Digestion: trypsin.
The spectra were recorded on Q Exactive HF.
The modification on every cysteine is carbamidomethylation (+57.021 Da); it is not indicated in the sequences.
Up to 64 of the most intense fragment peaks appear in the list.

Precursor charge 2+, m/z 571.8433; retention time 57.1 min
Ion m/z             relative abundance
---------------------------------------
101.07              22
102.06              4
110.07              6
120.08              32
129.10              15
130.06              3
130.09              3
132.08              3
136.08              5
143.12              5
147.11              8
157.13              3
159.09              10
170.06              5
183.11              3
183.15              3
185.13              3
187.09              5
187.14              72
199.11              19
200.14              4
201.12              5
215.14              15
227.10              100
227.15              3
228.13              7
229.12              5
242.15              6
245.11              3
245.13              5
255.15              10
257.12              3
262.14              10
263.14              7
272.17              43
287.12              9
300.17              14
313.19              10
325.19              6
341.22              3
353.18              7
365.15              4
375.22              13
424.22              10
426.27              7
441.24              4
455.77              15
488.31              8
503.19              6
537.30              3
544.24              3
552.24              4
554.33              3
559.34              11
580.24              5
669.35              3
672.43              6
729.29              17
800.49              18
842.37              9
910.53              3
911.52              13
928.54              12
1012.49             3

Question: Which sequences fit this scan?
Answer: TLQGALAILDK
Confidence in the match: very strong, 99%
Other candidates: none in contention

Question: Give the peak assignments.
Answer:
101.07,imm. Q
129.10,y1-18
130.09,y1-17
147.11,y1
187.14,a2
215.14,b2
242.15,internal-GAL
245.11,y2-17
257.12,internal-QGA
262.14,y2
313.19,internal-GALA
325.19,b3-18
375.22,y3
455.77,y9-18(2+)
488.31,y4
559.34,y5
672.43,y6
800.49,y8
910.53,y9-18
911.52,y9-17
928.54,y9

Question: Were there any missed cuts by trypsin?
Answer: None.

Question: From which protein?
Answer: Xanthine dehydrogenase/oxidase-like (LOC116298401, A0A6P8ICI0, Actinia tenebrosa), residues 495 to 505.

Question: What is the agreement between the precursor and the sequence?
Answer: The m/z calculates to 571.8426, so the error is +1.2 ppm.